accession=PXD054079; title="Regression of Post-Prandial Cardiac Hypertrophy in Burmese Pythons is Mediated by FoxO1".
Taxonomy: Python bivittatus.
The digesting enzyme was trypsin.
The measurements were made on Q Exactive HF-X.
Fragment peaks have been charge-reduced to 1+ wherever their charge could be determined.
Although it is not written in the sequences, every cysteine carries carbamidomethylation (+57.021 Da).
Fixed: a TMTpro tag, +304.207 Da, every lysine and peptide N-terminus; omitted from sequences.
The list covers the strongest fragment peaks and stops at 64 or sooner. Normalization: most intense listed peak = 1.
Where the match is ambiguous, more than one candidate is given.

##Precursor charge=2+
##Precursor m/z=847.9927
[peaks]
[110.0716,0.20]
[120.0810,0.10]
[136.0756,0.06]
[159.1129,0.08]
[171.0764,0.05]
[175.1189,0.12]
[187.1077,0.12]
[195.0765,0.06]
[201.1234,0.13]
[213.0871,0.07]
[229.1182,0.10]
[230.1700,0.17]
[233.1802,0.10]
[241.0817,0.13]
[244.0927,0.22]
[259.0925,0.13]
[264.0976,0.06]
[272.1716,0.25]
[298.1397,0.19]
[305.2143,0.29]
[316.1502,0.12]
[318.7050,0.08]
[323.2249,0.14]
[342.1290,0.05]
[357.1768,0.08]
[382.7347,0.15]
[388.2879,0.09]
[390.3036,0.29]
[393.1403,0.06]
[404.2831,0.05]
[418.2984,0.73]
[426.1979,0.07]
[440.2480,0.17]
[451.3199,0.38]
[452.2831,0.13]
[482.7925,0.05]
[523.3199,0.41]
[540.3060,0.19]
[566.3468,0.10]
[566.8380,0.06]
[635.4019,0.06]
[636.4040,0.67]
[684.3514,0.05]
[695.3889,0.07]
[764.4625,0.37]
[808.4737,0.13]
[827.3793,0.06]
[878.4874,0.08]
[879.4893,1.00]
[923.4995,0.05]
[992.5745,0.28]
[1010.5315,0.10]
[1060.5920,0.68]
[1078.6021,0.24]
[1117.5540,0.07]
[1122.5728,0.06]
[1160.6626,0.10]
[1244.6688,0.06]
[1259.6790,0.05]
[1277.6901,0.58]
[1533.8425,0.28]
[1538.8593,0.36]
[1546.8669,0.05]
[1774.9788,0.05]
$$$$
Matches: {"LPGISDLEDK": 0.99}
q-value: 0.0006 | Source protein: EMILIN-2 (EMILIN2, A0A9F2R3Z5) | Location: 734-743 | Organism: Python bivittatus | Residues whose order the peaks leave open: P2-I4
Peak labels: internal ISD-H2O 298.1397, cleaved tag 305.2143, internal ISD 316.1502, a1 390.3036, b1 418.2984, y1 451.3199, y2 566.3468, y3 695.3889, y4 808.4737, y5 923.4995, y6 1010.5315, b9 1244.6688, y9-H2O 1259.6790, y9 1277.6901